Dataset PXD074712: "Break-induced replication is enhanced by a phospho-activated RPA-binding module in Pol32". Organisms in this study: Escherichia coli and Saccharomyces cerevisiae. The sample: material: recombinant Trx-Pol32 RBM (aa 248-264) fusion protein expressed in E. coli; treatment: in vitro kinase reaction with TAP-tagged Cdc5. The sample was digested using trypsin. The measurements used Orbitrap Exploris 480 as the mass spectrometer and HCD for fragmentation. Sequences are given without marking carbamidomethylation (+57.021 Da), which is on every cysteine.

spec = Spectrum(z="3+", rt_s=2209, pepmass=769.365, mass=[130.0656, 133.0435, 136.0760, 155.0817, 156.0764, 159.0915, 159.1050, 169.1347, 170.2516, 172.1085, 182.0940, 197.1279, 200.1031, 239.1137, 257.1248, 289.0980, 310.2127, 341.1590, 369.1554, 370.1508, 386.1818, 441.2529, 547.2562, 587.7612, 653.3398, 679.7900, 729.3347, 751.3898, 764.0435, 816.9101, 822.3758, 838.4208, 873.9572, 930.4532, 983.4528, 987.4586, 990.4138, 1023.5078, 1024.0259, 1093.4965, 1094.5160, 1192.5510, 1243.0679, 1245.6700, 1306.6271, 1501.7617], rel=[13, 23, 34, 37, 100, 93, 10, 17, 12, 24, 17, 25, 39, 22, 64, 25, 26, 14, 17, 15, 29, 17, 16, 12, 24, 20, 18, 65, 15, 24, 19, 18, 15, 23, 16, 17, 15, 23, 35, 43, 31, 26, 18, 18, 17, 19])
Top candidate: QAWCQMPVIVSGHENQAITH (confident, 99%)
Share of listed intensity explained: 62% | Cleavages seen: 10 of 19 | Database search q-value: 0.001 | Species: Escherichia coli | Neutral mass: 2305.073 Da | Termini: one end was not made by the enzyme | Stretches of unproven order: Q1-A2, C4-Q5, P7-V8, S11-Q16, A17-I18
Annotated peaks:
m/z 133.0435: immonium C(cam)
m/z 156.0764: y1
m/z 159.0915: immonium W
m/z 169.1347: internal-PV-CO
m/z 172.1085: a2
m/z 182.0940: b2-H2O
m/z 197.1279: internal-PV
m/z 200.1031: b2
m/z 239.1137: y2-H2O
m/z 257.1248: y2
m/z 289.0980: internal-CQ
m/z 310.2127: internal-PVI
m/z 369.1554: b3-NH3
m/z 386.1818: b3
m/z 441.2529: y4
m/z 547.2562: y10^2
m/z 653.3398: y12^2
m/z 751.3898: y14^2
m/z 816.9101: y15^2
m/z 1093.4965: y10
m/z 1192.5510: y11
m/z 1501.7617: y14